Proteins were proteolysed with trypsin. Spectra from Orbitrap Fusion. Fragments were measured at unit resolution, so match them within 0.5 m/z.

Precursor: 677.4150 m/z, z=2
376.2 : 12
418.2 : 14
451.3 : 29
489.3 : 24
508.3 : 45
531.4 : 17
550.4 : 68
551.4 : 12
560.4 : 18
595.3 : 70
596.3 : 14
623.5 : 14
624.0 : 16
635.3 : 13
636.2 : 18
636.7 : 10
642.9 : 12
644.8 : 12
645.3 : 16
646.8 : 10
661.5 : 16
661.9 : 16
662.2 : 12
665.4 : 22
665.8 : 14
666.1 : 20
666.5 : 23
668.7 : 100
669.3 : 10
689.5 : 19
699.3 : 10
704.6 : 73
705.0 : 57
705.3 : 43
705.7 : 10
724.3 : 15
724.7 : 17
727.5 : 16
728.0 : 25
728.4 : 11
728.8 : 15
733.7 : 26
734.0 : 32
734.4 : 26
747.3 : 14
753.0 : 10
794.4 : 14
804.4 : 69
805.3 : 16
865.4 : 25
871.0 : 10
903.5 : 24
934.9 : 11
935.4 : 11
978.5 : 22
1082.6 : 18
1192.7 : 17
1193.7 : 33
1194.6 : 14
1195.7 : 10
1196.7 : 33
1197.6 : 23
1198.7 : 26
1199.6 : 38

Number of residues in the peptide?
It contains 7 residues.

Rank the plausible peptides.
[TMTpro]-ALAEDVK[TMTpro] (99%)

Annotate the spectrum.
* 668.7 = p-H2O^2
* 804.4 = b5
* 550.4 = y2
* 451.3 = y1
* 865.4 = y5
* 903.5 = b6
* 489.3 = b2
* 978.5 = y6
* 665.4 = y3
* 689.5 = b4
* 560.4 = b3
* 805.3 = b5 isotope
* 794.4 = y4
* 376.2 = b1
* 551.4 = y2 isotope

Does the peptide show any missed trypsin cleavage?
No, none.

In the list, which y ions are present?
y1, y2, y3, y4, y5 and y6.

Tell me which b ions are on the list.
b1, b2, b3, b4, b5 and b6.